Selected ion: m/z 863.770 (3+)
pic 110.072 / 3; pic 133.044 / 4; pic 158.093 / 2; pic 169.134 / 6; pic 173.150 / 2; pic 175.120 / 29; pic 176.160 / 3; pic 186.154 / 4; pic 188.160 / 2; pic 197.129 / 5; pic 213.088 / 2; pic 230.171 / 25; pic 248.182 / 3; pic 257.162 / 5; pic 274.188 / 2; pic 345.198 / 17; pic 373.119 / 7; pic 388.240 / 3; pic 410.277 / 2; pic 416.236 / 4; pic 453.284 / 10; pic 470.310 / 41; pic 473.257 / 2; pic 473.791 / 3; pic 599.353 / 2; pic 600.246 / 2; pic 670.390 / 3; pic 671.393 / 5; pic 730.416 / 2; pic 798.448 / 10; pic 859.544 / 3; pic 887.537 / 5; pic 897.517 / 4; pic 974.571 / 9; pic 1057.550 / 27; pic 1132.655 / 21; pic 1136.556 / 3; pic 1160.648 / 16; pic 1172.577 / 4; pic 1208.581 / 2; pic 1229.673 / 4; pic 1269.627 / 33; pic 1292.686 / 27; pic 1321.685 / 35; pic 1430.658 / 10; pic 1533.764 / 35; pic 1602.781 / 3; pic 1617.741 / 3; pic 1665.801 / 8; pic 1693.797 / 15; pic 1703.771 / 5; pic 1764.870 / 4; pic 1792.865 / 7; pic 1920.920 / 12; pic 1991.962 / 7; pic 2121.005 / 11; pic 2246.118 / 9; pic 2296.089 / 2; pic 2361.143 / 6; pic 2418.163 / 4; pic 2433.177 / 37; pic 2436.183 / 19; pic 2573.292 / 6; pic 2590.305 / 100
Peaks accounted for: 175.120 = y1; 274.188 = y2; 470.310 = y4; 599.353 = y5; 670.390 = y6; 798.448 = y7; 897.517 = y8; 1057.550 = y9; 1172.577 = y10; 1269.627 = y11; 345.198 = b1; 416.236 = b2; 473.257 = b3; 887.537 = b5; 974.571 = b6; 1160.648 = b7; 158.093 = y1-NH3; 257.162 = y2-NH3; 453.284 = y4-NH3; 388.240 = a2; 859.544 = a5; 1132.655 = a7; 373.119 = internal C[+57.0215]PD; 600.246 = internal PDC[+57.0215]VQ; 133.044 = C(cam) immonium; 230.171 = whole tag
Matches:
1. [+229.1629]-DAGGK[+229.1629]SWC[+57.0215]PDC[+57.0215]VQAEPVVR, probability 99%
Modifications: a TMT 6/10/11-plex tag on the N-terminus, a TMT 6/10/11-plex tag on K5, carbamidomethylation on C8 and carbamidomethylation on C11 | Molecular formula: C105[13C]8H179N29[15N]2O34S2 | Theoretical neutral mass: 2588.2881 Da | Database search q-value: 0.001 | From protein: Thioredoxin domain-containing protein 17 (TXNDC17, Q9BRA2) | Location: 36-54 | Taxon: Homo sapiens | Measured neutral mass: 2588.288 Da

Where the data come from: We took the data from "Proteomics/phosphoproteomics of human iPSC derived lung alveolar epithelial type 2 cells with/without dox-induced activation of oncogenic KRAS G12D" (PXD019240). The specimen is from Homo sapiens. Sample details: strain: iPSC line with NKX2-1 GFP and SFTPC tdTomato reporters; material: iPSC-derived alveolar epithelial type 2 cells; genotype: doxycycline-inducible KRAS G12D in AAVS1; extract: whole proteome; tmt mix: doxycycline vs vehicle. The proteins were cleaved with trypsin. Instrument | Q Exactive HF-X. Peaks come from MaxQuant's processed lists, in which most multiply charged fragments are given as 1+.